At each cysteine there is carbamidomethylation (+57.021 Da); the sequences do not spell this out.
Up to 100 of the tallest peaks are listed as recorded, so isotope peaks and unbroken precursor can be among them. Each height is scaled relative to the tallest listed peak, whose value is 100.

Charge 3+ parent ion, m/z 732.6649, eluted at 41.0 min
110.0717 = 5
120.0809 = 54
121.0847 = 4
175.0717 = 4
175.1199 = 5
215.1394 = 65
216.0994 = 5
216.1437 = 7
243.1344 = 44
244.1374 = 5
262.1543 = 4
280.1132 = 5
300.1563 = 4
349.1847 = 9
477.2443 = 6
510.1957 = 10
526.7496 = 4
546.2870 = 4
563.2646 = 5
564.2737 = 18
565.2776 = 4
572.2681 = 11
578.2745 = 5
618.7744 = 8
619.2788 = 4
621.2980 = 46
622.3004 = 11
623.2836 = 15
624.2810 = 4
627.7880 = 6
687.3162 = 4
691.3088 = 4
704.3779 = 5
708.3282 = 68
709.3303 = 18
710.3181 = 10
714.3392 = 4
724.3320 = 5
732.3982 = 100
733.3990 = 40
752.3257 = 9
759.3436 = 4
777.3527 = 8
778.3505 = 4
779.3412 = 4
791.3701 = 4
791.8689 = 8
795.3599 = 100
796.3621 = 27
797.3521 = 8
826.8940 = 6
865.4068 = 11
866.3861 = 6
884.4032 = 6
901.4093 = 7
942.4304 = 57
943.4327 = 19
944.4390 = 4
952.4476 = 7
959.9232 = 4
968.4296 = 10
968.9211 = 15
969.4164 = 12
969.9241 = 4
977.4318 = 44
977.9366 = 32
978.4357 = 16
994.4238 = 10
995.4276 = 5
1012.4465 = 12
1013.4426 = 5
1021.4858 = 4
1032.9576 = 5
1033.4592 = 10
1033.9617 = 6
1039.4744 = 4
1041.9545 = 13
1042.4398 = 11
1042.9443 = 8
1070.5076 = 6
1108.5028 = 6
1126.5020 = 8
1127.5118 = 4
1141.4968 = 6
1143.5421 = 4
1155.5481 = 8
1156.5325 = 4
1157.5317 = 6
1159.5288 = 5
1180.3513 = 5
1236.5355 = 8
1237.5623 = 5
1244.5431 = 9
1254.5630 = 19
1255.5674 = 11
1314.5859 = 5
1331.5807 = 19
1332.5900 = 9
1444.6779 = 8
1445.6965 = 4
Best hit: LEGEDAHLSSSQFSSGSQSSR
Estimated probability: 99%
Mods: none
Molecular formula: C88H138N28O38
Calculated monoisotopic mass: 2194.9727 Da
Share of listed intensity explained: 73%
Backbone bonds with an ion: 20 of 20
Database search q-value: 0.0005
From protein: Keratin, type I cytoskeletal 14 (KRT14, P02533)
Position in protein: 419-439
Taxon: Homo sapiens
Residues whose order the peaks leave open: none
Fragment ions: immonium H (110.07), immonium F (120.08), immonium F isotope (121.08), int SS (175.07), y1+ (175.12), a2+ (215.14), int SQ (216.10), a2+ isotope (216.14), b2+ (243.13), b2+ isotope (244.14), y2+ (262.15), b3+ (300.16), y3+ (349.18), y4+ (477.24), y10-H2O++ (526.75), y5+ (564.27), y5+ isotope (565.28), b12-H2O++ (618.77), b12-H2O++ isotope (619.28), y6+ (621.30), y6+ isotope (622.30), b12++ (627.79), y7-NH3+ (691.31), y7+ (708.33), y7+ isotope (709.33), y14-NH3++ (714.34), a7+ (724.33), b7+ (752.33), y8-H2O+ (777.35), y8-H2O+ isotope (778.35), b15-H2O++ (779.34), y15++ (791.37), y8+ (795.36), y8+ isotope (796.36), y16++ (826.89), b8+ (865.41), y17++ (884.40), y9+ (942.43), y9+ isotope (943.43), y9+ 2nd isotope (944.44), b9+ (952.45), y19-H2O++ (968.43), y19-NH3++ (968.92), y19-NH3++ isotope (969.42), y19-NH3++ 2nd isotope (969.92), y19++ (977.43), y19++ isotope (977.94), y19++ 2nd isotope (978.44), y20-H2O++ (1032.96), y20-NH3++ (1033.46), y20-NH3++ isotope (1033.96), b10+ (1039.47), y20++ (1041.95), y10+ (1070.51), b11-H2O+ (1108.50), b11+ (1126.50), b11+ isotope (1127.51), y11+ (1157.53), b12-H2O+ (1236.54), y12+ (1244.54), b12+ (1254.56), b12+ isotope (1255.57), y13+ (1331.58), y13+ isotope (1332.59), y14+ (1444.68)

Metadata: Sample organism: Homo sapiens. Experimental condition: material: skin. The digestion used trypsin. Acquired on Orbitrap Exploris 480 with HCD.